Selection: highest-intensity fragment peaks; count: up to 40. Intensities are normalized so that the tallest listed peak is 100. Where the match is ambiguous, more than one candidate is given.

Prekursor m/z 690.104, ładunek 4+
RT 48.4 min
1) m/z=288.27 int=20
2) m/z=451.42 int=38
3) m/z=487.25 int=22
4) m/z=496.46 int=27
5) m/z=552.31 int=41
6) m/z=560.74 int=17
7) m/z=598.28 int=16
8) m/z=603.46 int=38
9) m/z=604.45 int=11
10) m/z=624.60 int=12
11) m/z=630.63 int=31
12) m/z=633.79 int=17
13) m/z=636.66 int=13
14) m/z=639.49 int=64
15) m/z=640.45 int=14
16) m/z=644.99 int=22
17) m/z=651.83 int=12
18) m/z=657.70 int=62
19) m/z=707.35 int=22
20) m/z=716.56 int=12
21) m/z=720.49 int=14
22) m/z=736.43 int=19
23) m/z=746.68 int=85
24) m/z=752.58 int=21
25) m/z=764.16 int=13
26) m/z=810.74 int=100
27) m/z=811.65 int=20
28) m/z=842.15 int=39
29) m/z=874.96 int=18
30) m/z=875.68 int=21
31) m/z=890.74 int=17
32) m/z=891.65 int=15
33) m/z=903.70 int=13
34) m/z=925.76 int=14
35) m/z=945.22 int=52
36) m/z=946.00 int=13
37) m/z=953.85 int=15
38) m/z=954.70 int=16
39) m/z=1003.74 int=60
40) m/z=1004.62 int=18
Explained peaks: y13 2+ 810.74; y11 2+ 746.68; y3 639.49; b18 2+ 1003.74; b17-H2O 2+ 945.22; y2 552.31; y1 451.42; y4 752.58; y14 2+ 874.96; b11 2+ 633.79; y3 13C 640.45; y15 2+ 925.76; b5 720.49; b16 2+ 903.70
First choice: [iTRAQ8plex]-AASADSTTEGAPTDGFTVLSTK[iTRAQ8plex] with a sodium ion in place of a proton (+21.982 Da) (unlocalised), probability 40%
Measured neutral mass: 2756.387 Da

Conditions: Taxonomy: Rattus rattus. Recorded for this sample: material: INS-1E insulinoma cells; strain: INS-1E. Digestion of the proteins employed trypsin. The instrument in this experiment was LTQ Orbitrap Velos; ions were fragmented by CID. MS2 resolution: low (0.5 m/z tolerance).